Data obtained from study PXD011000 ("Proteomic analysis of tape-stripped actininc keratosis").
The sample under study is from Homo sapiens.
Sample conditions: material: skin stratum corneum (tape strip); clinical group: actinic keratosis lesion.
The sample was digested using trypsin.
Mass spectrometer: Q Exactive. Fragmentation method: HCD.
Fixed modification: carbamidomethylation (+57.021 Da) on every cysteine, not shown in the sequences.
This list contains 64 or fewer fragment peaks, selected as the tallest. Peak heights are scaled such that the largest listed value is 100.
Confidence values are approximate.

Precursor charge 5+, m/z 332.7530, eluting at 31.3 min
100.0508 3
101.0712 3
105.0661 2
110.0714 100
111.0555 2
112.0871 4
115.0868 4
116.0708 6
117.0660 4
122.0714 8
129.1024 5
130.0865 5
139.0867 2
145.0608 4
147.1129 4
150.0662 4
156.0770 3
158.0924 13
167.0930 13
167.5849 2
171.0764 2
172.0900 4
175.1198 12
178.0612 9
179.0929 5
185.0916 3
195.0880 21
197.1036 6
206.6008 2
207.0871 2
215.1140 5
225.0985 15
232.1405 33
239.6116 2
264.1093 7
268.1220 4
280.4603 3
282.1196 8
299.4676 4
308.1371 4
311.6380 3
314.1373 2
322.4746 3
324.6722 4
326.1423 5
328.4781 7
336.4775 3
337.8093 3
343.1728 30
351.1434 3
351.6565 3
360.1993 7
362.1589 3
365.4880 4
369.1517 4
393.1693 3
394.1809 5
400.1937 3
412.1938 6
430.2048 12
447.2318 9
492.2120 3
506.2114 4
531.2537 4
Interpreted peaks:
mz,ion
101.0712,immonium Q
110.0714,immonium H
112.0871,immonium R-NH3
117.0660,a2
145.0608,b2
158.0924,y1-NH3
167.0930,int. GH-CO
172.0900,y3-NH3++
175.1198,y1
195.0880,int. GH
197.1036,int. HS-CO
207.0871,int. HS-H2O
215.1140,y2-NH3
225.0985,int. HS
232.1405,y2
264.1093,b3-H2O
282.1196,b3
337.8093,b10+++
343.1728,y3-NH3
351.1434,b4-H2O
360.1993,y3
362.1589,int. SHH
369.1517,b4
412.1938,y11+++
430.2048,y4-NH3
447.2318,y4
506.2114,b10++
531.2537,y5-NH3
Leading candidate: SGHSGSHHSHTTSQGR
Conf.: 99%
Next best: none in contention
Formula: C64H98N28O25; Calculated monoisotopic mass: 1658.7258 Da; Bonds covered: 9 of 15; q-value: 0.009; Source protein: Filaggrin (FLG, P20930); Species: Homo sapiens; Observed mass: 1658.729 Da